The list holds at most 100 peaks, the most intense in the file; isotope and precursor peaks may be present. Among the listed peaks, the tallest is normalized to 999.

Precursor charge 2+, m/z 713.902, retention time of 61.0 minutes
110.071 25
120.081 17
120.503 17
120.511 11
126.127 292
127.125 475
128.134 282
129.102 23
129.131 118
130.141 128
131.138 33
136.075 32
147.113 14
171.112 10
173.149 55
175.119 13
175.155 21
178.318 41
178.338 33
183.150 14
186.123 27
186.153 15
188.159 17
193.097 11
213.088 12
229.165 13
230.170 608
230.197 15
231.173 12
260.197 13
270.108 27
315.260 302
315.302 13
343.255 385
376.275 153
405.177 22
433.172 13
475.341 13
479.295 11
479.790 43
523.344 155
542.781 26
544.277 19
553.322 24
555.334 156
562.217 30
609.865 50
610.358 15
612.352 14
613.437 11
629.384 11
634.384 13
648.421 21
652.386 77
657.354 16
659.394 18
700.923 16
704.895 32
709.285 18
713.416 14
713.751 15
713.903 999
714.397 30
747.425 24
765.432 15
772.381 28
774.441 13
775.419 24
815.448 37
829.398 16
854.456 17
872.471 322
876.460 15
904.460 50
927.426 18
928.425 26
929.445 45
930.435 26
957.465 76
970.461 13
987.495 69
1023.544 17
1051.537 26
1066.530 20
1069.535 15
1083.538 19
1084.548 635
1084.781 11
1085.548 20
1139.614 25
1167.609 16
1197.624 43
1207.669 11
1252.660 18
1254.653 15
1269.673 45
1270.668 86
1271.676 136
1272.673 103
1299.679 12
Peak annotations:
m/z 376.275: y1
m/z 523.344: y2
m/z 652.386: y3
m/z 815.448: y4
m/z 872.471: y5
m/z 987.495: y6
m/z 1084.548: y7
m/z 542.781: y7 2+
m/z 343.255: b1
m/z 555.334: b3
m/z 612.352: b4
m/z 775.419: b5
m/z 904.460: b6
m/z 1051.537: b7
m/z 854.456: y5-H2O
m/z 1066.530: y7-H2O
m/z 315.260: a1
m/z 747.425: a5
m/z 876.460: a6
m/z 704.895: precursor-H2O 2+
m/z 713.903: precursor 2+
m/z 213.088: internal PD
m/z 270.108: internal PDG
m/z 433.172: internal PDGY
m/z 562.217: internal PDGYE
m/z 709.285: internal PDGYEF
m/z 120.081: immonium F
m/z 136.075: immonium Y
m/z 230.170: intact tag
m/z 126.127: reporter
m/z 127.125: reporter
m/z 128.134: reporter
m/z 129.131: reporter
m/z 130.141: reporter
m/z 131.138: reporter
m/z 231.173: intact tag isotope
m/z 1085.548: y7 isotope
Sequence: (+229.16)-LPDGYEFK(+229.16) (high)
PTMs: a TMT 6/10/11-plex tag on the N-terminus and a TMT 6/10/11-plex tag on K8
Formula: C62[13C]8H105N11[15N]2O18
Calculated mass: 1425.7910 Da
Matched intensity: 78%
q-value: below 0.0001
Neutral mass: 1425.789 Da

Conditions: The material is from Homo sapiens. Recorded for this sample: material: cultured cells. Proteolytic enzyme: trypsin. Acquisition: HCD on Orbitrap Fusion Lumos.